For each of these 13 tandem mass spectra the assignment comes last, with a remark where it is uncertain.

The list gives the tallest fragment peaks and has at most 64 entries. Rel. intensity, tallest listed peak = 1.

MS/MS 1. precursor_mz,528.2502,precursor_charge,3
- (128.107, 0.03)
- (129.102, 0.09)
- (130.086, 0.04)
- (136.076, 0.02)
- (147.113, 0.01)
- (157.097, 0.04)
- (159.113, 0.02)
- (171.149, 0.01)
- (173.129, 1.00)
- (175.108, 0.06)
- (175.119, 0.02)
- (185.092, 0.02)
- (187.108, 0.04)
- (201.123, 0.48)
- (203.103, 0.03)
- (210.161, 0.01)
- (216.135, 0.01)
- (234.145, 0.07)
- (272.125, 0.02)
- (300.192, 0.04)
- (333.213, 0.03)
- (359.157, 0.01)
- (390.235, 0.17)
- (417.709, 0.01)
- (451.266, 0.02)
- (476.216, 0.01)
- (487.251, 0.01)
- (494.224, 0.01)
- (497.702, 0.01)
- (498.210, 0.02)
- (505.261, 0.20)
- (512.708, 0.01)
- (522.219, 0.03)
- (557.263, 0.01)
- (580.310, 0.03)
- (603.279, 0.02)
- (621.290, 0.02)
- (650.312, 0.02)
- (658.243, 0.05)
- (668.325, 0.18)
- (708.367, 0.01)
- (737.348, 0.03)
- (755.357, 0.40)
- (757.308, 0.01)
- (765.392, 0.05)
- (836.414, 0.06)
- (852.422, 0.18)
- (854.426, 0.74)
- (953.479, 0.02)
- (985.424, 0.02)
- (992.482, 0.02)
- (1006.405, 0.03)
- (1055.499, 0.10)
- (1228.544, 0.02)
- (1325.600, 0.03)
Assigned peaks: y1 (175.119), y3 (498.210), y4 (658.243), y5 (757.308), y7 (985.424), y8^2 (557.263), y9 (1228.544), y10 (1325.600), b2 (157.097), b6-H2O (580.310), a2 (129.102), immonium Y (136.076)
Call: GVTPDKEVVC[+57.0215]YC[+57.0215]R (fairly high)

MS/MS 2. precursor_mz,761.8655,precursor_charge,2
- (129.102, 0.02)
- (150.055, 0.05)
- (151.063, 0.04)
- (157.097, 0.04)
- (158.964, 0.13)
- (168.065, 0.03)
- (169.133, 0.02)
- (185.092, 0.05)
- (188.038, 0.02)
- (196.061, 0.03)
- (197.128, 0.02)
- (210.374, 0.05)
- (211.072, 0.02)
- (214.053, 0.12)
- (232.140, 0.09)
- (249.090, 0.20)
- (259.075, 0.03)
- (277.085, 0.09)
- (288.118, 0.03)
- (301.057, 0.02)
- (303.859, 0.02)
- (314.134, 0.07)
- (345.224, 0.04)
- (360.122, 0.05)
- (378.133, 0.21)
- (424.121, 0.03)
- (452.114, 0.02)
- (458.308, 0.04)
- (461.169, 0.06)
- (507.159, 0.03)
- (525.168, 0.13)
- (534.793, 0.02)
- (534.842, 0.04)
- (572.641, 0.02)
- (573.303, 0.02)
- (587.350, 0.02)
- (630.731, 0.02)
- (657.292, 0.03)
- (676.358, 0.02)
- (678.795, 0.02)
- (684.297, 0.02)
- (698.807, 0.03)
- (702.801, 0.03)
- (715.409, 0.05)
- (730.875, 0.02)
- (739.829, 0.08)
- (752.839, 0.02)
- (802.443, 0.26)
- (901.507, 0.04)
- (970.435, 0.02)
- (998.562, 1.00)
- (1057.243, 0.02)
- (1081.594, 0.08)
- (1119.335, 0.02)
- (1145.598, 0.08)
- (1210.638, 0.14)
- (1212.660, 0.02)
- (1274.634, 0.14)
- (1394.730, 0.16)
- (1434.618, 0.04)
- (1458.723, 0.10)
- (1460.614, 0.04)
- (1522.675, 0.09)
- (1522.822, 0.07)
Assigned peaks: y2 (232.140), y3 (345.224), y4 (458.308), y5 (587.350), y6 (715.409), y7 (802.443), y8 (901.507), y9 (998.562), y10 (1145.598), y10^2 (573.303), y11 (1274.634), b2 (249.090), b3 (378.133), b4 (525.168), y10-CH4SO (1081.594), y11-CH4SO (1210.638), b2-CH4SO (185.092), b3-CH4SO (314.134), b3-H2O (360.122), b4-CH4SO (461.169), b4-H2O (507.159), b6-CH4SO (657.292), internal-PV-CO (169.133), internal-PV (197.128), internal-M[+15.9949]E-H2O (259.075), internal-M[+15.9949]E (277.085), internal-M[+15.9949]EM[+15.9949] (424.121)
Call: TM[+15.9949]EM[+15.9949]PVSQELLGR (high)

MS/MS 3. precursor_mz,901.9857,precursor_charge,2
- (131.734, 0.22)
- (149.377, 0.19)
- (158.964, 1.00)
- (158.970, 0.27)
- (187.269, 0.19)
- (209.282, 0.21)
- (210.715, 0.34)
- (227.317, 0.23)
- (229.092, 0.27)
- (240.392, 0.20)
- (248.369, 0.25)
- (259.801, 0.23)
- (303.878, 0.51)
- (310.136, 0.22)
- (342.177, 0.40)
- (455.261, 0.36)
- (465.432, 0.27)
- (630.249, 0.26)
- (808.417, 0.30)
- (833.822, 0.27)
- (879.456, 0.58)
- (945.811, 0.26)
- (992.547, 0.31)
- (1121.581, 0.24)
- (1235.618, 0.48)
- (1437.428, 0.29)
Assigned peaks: y8 (808.417), y9 (879.456), y10 (992.547), y11 (1121.581), y12 (1235.618), b4 (455.261), internal-INN (342.177)
Call: IINNLNELAASDLGFAK (fairly high)

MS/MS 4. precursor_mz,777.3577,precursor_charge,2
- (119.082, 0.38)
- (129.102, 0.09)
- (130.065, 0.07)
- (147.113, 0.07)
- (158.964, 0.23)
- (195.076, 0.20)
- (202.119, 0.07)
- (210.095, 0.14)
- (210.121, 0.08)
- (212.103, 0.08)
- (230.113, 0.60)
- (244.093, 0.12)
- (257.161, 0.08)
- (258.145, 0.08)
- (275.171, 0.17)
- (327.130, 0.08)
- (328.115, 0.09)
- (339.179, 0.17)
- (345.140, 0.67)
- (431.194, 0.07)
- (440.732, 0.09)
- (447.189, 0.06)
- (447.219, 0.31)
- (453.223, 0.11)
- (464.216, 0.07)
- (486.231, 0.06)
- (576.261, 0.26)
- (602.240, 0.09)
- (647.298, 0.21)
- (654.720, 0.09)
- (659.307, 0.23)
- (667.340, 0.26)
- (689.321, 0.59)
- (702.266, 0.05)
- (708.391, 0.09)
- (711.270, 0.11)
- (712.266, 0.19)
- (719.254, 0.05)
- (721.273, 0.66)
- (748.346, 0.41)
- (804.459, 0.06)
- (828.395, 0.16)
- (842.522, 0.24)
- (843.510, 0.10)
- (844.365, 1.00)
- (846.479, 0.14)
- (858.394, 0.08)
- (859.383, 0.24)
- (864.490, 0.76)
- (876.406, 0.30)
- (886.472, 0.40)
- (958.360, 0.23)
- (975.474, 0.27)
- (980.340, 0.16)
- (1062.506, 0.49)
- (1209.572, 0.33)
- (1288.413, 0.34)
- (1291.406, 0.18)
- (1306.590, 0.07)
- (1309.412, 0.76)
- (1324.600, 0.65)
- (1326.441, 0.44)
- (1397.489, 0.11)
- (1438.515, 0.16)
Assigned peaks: y1 (147.113), y2 (275.171), y4 (447.219), y5 (576.261), y6 (647.298), y7 (748.346), y8 (876.406), y9 (975.474), y10 (1062.506), y11 (1209.572), y12 (1324.600), b2 (230.113), b3 (345.140), y1-H2O (129.102), y2-H2O (257.161), y2-NH3 (258.145), y8-H2O (858.394), y8-NH3 (859.383), y12-H2O (1306.590), b2-H2O (212.103), b3-H2O (327.130), b3-NH3 (328.115), a2 (202.119)
Call: TQDFSVQTAEGDQK (high)

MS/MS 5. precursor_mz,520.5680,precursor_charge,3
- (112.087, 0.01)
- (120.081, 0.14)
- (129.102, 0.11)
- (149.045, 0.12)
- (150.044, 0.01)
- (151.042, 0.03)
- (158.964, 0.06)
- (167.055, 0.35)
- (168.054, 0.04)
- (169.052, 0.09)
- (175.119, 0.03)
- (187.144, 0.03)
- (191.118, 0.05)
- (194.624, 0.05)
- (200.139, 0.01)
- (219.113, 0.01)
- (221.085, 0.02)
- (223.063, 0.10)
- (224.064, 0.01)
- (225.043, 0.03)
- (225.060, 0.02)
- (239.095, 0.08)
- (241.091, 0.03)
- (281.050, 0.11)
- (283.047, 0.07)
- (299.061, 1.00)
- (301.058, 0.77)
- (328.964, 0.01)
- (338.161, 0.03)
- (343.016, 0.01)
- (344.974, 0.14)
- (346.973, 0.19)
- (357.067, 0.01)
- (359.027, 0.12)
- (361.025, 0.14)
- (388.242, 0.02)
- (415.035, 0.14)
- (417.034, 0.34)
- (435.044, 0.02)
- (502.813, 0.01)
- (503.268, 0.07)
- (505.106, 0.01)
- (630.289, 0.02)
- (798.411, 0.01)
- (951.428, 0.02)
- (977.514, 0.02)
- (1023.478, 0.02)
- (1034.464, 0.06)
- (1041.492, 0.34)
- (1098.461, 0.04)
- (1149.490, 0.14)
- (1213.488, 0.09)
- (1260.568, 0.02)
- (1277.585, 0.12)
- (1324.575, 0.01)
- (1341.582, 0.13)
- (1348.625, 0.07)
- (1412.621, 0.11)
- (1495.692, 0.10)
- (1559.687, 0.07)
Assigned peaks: y1 (175.119), y3 (388.242), y3^2 (194.624), y4 (503.268), y6^2 (338.161), y8 (951.428), y9 (1098.461), y10 (1213.488), y11 (1341.582), y12 (1412.621), b2 (219.113), y9-CH4SO (1034.464), y10-CH4SO (1149.490), y11-CH4SO (1277.585), y12-CH4SO (1348.625), a2 (191.118), prec (1559.687), immonium R-NH3 (112.087), immonium F (120.081)
Call: FAKDM[+15.9949]FEGDDGRR (fairly high)

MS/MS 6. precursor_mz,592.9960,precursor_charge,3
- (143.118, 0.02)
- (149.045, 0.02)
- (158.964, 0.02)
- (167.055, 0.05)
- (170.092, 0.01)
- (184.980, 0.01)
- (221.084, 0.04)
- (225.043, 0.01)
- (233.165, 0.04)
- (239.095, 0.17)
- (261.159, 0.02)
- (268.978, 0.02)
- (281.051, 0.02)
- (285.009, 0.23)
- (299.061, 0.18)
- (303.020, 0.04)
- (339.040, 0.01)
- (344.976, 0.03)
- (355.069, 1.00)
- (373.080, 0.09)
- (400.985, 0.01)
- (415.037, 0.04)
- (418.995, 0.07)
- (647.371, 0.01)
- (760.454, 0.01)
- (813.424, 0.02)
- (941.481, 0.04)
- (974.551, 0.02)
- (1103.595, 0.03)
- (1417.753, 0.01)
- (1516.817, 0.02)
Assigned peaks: y6 (647.371), y7 (760.454), y9 (974.551), y10 (1103.595), y13 (1417.753), y14 (1516.817), b2 (261.159), a2 (233.165)
Call: IFVSNIEDVIDVGTKK (fairly high)

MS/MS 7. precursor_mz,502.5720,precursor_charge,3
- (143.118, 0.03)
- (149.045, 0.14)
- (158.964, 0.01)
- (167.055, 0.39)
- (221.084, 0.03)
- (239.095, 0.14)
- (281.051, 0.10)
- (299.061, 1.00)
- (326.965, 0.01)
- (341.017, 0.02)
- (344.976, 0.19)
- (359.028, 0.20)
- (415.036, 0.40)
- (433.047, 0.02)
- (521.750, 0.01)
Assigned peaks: y9-NH3^2 (521.750), a2 (143.118)
Call: GLEM[+15.9949]QADENQAKR (low)

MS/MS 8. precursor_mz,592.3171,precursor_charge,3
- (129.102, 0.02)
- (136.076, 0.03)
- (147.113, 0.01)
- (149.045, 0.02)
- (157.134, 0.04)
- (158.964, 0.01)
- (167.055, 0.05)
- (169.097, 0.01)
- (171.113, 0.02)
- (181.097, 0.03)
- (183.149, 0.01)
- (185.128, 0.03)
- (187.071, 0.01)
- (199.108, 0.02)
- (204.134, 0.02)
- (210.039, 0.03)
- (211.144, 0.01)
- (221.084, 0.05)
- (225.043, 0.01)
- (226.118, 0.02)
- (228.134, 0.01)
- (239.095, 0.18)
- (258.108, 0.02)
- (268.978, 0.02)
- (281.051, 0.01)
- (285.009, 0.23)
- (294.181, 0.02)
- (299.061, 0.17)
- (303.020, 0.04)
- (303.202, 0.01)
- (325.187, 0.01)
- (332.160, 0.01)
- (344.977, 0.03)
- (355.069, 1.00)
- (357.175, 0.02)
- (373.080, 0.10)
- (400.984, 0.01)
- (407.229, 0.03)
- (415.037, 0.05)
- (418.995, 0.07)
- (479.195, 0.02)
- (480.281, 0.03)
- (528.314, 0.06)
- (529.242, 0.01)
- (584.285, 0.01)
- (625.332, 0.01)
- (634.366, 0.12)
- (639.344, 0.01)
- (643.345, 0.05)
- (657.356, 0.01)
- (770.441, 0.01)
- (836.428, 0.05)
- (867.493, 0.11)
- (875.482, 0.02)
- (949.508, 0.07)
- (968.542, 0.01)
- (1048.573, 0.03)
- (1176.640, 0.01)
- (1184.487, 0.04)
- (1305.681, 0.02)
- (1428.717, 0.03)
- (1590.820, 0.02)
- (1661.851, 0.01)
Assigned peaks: y1 (147.113), y5 (634.366), y7 (836.428), y8 (949.508), y9 (1048.573), y10 (1176.640), y11 (1305.681), y14 (1590.820), y15 (1661.851), b2 (185.128), y1-H2O (129.102), a2 (157.134), immonium Y (136.076)
Call: IADAVEQVLSDPAYRK (fairly high)

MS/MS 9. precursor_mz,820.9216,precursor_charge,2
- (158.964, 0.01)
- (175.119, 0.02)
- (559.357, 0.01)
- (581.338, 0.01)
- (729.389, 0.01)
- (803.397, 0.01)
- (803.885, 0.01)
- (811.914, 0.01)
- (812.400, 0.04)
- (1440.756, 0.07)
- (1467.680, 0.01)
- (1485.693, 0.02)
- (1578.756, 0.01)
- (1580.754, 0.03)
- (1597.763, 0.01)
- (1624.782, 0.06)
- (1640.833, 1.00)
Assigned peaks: y1 (175.119), y7 (729.389), y15 (1440.756), prec-H2O^2 (811.914), prec-NH3^2 (812.400), prec (1640.833)
Call: AEGPSGTVGRPGEAISR (low)

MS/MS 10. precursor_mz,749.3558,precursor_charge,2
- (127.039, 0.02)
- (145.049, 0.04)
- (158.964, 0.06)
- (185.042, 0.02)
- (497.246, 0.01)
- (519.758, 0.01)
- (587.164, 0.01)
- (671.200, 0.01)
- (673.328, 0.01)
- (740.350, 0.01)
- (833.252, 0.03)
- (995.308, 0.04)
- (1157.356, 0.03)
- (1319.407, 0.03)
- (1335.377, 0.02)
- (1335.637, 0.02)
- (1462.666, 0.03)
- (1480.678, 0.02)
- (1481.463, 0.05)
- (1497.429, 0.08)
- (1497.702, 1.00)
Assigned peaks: y7 (673.328), b5 (497.246), b10^2 (519.758), b13 (1335.637), prec-H2O^2 (740.350), prec (1497.702)
Call: GRGPEAQEGRPAESG (fairly high)

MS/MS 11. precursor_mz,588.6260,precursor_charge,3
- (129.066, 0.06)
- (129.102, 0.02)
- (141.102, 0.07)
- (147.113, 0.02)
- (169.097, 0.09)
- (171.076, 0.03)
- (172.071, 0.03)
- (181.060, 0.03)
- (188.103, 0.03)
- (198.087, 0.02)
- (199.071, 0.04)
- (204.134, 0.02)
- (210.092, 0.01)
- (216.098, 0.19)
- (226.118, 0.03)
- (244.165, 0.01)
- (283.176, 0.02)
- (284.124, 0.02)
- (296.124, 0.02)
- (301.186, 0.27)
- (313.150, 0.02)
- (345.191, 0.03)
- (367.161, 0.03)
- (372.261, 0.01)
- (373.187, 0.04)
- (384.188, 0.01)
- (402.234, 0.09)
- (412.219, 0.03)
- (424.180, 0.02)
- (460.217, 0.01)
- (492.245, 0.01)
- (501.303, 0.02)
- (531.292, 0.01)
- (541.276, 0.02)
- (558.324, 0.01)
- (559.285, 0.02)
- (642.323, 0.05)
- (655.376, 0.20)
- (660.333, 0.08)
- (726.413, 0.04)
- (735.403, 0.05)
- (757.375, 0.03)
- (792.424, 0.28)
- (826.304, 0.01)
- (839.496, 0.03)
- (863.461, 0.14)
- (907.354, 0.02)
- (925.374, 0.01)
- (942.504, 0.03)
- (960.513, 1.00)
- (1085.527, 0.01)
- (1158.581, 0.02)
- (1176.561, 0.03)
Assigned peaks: y1 (147.113), y2 (244.165), y3 (372.261), y5 (558.324), y6 (655.376), y7 (726.413), y8 (839.496), b8 (826.304), b9 (925.374), y1-H2O (129.102), b9-H2O (907.354)
Call: GSGNTM[+15.9949]DFVLAPADKPK (fairly high)

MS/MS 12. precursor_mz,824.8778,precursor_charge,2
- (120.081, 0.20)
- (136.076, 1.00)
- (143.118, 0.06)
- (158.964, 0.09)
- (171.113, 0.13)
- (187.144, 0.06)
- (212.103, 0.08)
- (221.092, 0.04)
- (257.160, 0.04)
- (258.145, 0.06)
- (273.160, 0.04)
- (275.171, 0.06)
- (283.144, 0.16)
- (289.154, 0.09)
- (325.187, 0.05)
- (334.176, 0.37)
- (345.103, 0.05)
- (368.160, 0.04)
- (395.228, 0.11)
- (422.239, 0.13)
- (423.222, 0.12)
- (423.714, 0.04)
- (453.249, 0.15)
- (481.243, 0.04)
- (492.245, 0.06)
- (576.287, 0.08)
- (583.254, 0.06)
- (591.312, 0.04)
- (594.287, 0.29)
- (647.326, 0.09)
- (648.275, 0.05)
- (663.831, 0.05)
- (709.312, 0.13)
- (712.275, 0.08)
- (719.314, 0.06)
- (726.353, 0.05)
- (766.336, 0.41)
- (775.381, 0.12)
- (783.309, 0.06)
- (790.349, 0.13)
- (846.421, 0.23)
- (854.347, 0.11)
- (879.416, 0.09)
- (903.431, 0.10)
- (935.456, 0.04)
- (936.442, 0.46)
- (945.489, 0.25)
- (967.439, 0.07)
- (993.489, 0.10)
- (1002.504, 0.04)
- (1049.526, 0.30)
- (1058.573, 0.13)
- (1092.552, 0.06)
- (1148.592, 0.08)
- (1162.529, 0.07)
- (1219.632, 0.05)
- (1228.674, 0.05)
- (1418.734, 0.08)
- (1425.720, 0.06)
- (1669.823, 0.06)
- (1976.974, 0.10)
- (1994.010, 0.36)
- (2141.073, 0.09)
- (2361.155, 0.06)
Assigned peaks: y6 (712.275), y7 (783.309), y8 (854.347), y9 (967.439), b4 (423.222), b5 (583.254), y6-CH4SO (648.275), y7-CH4SO (719.314), y8-CH4SO (790.349), y9-CH4SO (903.431), y10-CH4SO (1002.504), y11-CH4SO (1162.529), a4 (395.228)
Call: [-17.0265]-QPTIC[+57.0215]VIAAGEM[+15.9949]GM[+15.9949]R (fairly high)

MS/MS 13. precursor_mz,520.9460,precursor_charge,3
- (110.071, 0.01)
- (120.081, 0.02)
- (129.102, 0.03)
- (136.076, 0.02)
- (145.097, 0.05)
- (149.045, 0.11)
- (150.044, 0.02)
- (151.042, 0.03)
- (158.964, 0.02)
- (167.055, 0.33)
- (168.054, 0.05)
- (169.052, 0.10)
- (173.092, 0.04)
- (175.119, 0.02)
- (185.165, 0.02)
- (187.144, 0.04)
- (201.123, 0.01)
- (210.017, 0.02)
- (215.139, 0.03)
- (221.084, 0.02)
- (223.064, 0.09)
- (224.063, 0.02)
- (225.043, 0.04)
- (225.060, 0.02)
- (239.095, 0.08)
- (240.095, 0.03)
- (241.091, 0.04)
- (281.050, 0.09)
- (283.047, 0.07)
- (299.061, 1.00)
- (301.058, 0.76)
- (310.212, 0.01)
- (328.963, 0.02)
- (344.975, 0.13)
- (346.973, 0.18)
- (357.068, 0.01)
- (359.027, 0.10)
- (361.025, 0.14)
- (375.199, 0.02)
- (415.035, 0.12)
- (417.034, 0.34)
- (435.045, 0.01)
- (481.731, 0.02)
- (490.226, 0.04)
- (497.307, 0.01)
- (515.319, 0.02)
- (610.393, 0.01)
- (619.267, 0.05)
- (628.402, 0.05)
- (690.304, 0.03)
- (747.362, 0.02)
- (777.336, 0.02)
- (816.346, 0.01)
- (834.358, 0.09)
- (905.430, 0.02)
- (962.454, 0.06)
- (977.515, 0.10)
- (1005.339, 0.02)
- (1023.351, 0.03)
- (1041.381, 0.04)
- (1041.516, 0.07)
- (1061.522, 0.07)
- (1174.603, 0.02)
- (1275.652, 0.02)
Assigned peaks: y1 (175.119), y3 (375.199), y4 (490.226), y5 (619.267), y6 (690.304), y7 (777.336), y8 (834.358), b5 (515.319), b6 (628.402), y8-H2O (816.346), b5-H2O (497.307), b6-H2O (610.393)
Call: KTALTIVGSAEDAER (fairly high)

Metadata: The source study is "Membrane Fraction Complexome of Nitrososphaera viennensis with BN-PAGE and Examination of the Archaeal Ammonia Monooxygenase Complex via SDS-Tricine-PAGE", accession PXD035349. Taxonomy: Nitrososphaera viennensis EN76. The proteins had been digested by trypsin. What were the spectra measured on? Q Exactive HF. Peaks come from MaxQuant's processed lists, in which most multiply charged fragments are given as 1+.